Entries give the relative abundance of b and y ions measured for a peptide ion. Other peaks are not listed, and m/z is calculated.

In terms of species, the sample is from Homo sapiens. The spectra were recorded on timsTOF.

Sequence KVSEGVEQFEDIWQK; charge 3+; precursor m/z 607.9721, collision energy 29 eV
315.20, 27.44 <b3>
461.25, 95.12 <y3>
501.27, 75.49 <b5>
547.27, 100.00 <y8++>
574.33, 63.72 <y4>
600.34, 94.14 <b6>
689.36, 85.30 <y5>
729.38, 52.93 <b7>
818.40, 46.07 <y6>
857.44, 97.07 <b8>
965.47, 63.72 <y7>

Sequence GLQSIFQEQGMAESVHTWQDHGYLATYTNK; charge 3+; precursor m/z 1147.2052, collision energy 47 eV
362.20, 18.92 <y3>
386.20, 81.74 <b4>
499.29, 56.10 <b5>
626.31, 28.37 <y5>
646.36, 100.00 <b6>
697.35, 26.34 <y6>
774.41, 70.95 <b7>
798.88, 37.16 <y13++>
871.91, 31.08 <b16++>
903.46, 26.34 <b8>
967.46, 61.47 <y16++>
1010.98, 58.11 <y17++>
1031.52, 36.47 <b9>
1205.05, 68.90 <y21++>
1205.55, 44.60 <b21++>
1269.08, 48.66 <y22++>
1282.61, 17.57 <y11>
1290.61, 14.87 <b12>
1315.59, 16.89 <b23++>
1333.60, 57.42 <y23++>
1372.13, 25.00 <b24++>
1471.16, 22.30 <y25++>

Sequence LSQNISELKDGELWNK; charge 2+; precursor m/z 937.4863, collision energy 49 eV
447.24, 83.98 <y3>
556.31, 97.02 <b5>
560.32, 100.00 <y4>
746.38, 93.02 <y6>
861.41, 42.99 <y7>
885.47, 39.99 <b8>
989.51, 56.98 <y8>
1102.59, 77.98 <y9>
1128.59, 43.99 <b10>
1318.66, 56.01 <y11>
1427.74, 34.01 <b13>
1431.75, 66.02 <y12>

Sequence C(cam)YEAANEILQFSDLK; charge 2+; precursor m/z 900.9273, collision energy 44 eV
375.22, 69.68 <y3>
453.14, 100.00 <b3>
462.26, 49.66 <y4>
524.18, 43.46 <b4>
595.22, 44.82 <b5>
609.32, 53.81 <y5>
709.26, 38.62 <b6>
737.38, 32.42 <y6>
838.30, 51.71 <b7>
850.47, 29.66 <y7>
963.55, 29.66 <y8>
1206.64, 73.10 <y10>
1277.67, 36.55 <y11>

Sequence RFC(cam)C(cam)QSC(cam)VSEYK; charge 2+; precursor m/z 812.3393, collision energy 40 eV
310.18, 85.30 <y2>
439.22, 76.46 <y3>
526.25, 51.95 <y4>
624.24, 71.58 <b4>
625.32, 70.61 <y5>
752.30, 57.86 <b5>
839.33, 46.07 <b6>
1000.44, 100.00 <y8>
1314.50, 41.19 <b10>
1477.57, 31.37 <b11>

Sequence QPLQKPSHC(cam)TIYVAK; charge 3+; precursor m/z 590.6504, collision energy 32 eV
317.22, 14.60 <y3>
339.20, 42.16 <b3>
458.75, 11.89 <b8++>
480.28, 15.67 <y4>
496.26, 100.00 <y8++>
538.77, 56.74 <b9++>
588.30, 28.10 <y10++>
593.37, 64.84 <y5>
652.34, 55.13 <y11++>
694.41, 25.95 <y6>
727.37, 46.48 <b12++>
821.44, 39.45 <y14++>
854.44, 37.84 <y7>
991.50, 10.27 <y8>
1175.59, 28.64 <y10>

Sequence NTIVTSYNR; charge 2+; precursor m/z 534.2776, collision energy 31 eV
216.10, 12.07 <b2>
289.16, 4.85 <y2>
329.18, 13.57 <b3>
428.25, 7.93 <b4>
452.23, 8.64 <y3>
529.30, 5.11 <b5>
539.26, 21.50 <y4>
640.30, 94.09 <y5>
739.37, 100.00 <y6>
852.46, 56.05 <y7>
953.51, 2.55 <y8>

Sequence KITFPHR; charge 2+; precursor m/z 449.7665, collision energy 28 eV
312.18, 28.39 <y2>
409.23, 29.66 <y3>
556.30, 25.56 <y4>
657.35, 100.00 <y5>
724.41, 23.34 <b6>
770.43, 39.43 <y6>

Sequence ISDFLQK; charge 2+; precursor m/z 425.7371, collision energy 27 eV
201.12, 66.65 <b2>
275.17, 51.51 <y2>
388.26, 46.07 <y3>
463.22, 45.46 <b4>
535.32, 17.58 <y4>
650.35, 56.98 <y5>
737.38, 100.00 <y6>